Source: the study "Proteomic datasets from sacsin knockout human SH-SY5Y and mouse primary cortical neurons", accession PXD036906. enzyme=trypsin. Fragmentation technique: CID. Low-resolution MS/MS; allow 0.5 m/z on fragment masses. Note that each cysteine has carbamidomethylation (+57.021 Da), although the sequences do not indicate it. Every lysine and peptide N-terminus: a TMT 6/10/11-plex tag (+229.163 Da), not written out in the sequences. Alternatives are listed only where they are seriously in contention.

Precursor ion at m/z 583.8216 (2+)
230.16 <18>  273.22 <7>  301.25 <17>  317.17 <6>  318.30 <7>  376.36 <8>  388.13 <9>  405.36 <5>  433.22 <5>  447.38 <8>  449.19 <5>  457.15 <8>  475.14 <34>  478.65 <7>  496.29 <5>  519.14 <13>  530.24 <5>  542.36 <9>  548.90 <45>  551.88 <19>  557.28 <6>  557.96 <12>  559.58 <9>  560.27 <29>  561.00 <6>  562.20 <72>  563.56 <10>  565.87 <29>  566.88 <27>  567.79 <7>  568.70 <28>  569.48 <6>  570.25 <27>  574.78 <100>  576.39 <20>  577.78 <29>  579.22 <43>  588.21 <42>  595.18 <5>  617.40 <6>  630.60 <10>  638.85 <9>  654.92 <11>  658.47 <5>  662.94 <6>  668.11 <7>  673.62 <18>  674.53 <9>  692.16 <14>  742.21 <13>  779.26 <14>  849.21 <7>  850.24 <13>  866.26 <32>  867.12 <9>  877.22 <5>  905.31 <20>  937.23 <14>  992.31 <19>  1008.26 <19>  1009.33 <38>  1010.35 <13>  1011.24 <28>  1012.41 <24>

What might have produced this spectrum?
ASSIPGYSR
Probability: 99%
Next best: -

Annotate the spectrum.
ion	m/z
y_5	579.22
y_6	692.16
y_7	779.26
y_8	866.26
b_1	301.25
b_2	388.13
b_3	475.14
b_4	588.21
b_6	742.21
b_7	905.31
b_8	992.31
y_8-NH3	849.21
b_3-H2O	457.15
b_4-H2O	570.25
a_1	273.22
prec-H2O++	574.78
y_8 M+1	867.12

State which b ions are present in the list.
b1, b2, b3, b4, b6, b7 and b8.